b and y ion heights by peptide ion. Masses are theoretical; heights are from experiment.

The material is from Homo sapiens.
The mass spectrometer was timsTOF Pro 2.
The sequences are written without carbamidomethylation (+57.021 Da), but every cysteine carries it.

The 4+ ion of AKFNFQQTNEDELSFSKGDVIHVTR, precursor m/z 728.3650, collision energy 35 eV
256.6506: 58% "y4^2+"
313.1927: 41% "y5^2+"
347.2078: 33% "b3"
368.6925: 13% "b6^2+"
375.2350: 33% "y3"
420.2403: 47% "y7^2+"
448.7511: 19% "y8^2+"
461.2507: 71% "b4"
483.2456: 54% "b8^2+"
512.2939: 95% "y4"
512.7985: 100% "y9^2+"
556.3146: 56% "y10^2+"
604.7884: 37% "b10^2+"
608.3191: 29% "b5"
625.3780: 35% "y5"
629.8488: 74% "y11^2+"
662.3018: 41% "b11^2+"
673.3647: 56% "y12^2+"
724.4464: 19% "y6"
729.9068: 47% "y13^2+"
736.3777: 19% "b6"
794.4281: 24% "y14^2+"
839.4734: 19% "y7"
851.9416: 46% "y15^2+"
864.4363: 47% "b7"
896.4948: 21% "y8"
916.4629: 39% "y16^2+"
965.4839: 62% "b8"
973.4843: 41% "y17^2+"
1024.0082: 36% "y18^2+"
1024.5898: 58% "y9"
1079.5269: 60% "b9"
1088.0375: 41% "y19^2+"
1094.0031: 56% "b19^2+"
1111.6218: 18% "y10"
1258.6903: 41% "y11"
1323.5964: 18% "b11"
1345.7223: 8% "y12"
1565.7230: 31% "b13"

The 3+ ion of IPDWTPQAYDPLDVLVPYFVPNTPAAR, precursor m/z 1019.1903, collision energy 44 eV
326.1711: 68% "b3"
414.2459: 69% "y4"
512.2504: 44% "b4"
613.2980: 26% "b5"
616.8248: 91% "y11^2+"
726.3893: 100% "y7"
825.4577: 23% "y8"
838.4094: 37% "b7"
909.4465: 31% "b8"
972.5261: 78% "y9"
1072.5098: 76% "b9"
1135.5895: 35% "y10"
1187.5367: 28% "b10"
1232.6422: 89% "y11"
1284.5895: 13% "b11"
1331.7107: 12% "y12"
1397.6736: 35% "b12"
1512.7006: 38% "b13"
1611.7689: 21% "b14"

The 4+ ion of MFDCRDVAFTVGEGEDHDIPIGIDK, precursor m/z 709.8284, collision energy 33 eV
262.1397: 35% "y2"
279.1162: 20% "b2"
375.2238: 30% "y3"
413.1545: 68% "b6^2+"
432.2453: 58% "y4"
462.6888: 9% "b7^2+"
498.2073: 100% "b8^2+"
545.3293: 10% "y5"
561.7931: 23% "y10^2+"
571.7415: 44% "b9^2+"
622.2654: 42% "b10^2+"
642.3821: 71% "y6"
654.8251: 49% "y12^2+"
719.3464: 21% "y13^2+"
747.8572: 35% "y14^2+"
797.3914: 19% "y15^2+"
825.3018: 21% "b6"
847.9152: 50% "y16^2+"
870.4931: 24% "y8"
921.4494: 31% "y17^2+"
924.3702: 40% "b7"
956.9680: 72% "y18^2+"
995.4073: 24% "b8"
1007.5520: 9% "y9"
1122.5790: 12% "y10"
1142.4757: 10% "b9"
1243.5234: 19% "b10"
1308.6431: 35% "y12"
1494.7070: 39% "y14"

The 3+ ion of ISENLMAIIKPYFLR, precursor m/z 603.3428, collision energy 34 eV
412.2449: 43% "y6^2+"
435.2714: 72% "y3"
444.2089: 62% "b4"
468.7869: 14% "y7^2+"
525.3289: 55% "y8^2+"
560.8475: 61% "y9^2+"
682.9098: 30% "y11^2+"
695.3875: 78% "y5"
739.9312: 99% "y12^2+"
759.3705: 14% "b7"
823.4825: 100% "y6"
847.9686: 36% "y14^2+"
936.5665: 42% "y7"
1049.6506: 33% "y8"
1120.6877: 72% "y9"
1251.7283: 16% "y10"

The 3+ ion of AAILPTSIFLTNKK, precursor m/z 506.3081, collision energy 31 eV
256.1656: 17% "b3"
526.3110: 17% "y9^2+"
574.8373: 100% "y10^2+"
603.3824: 59% "y5"
750.4509: 48% "y6"
950.5670: 39% "y8"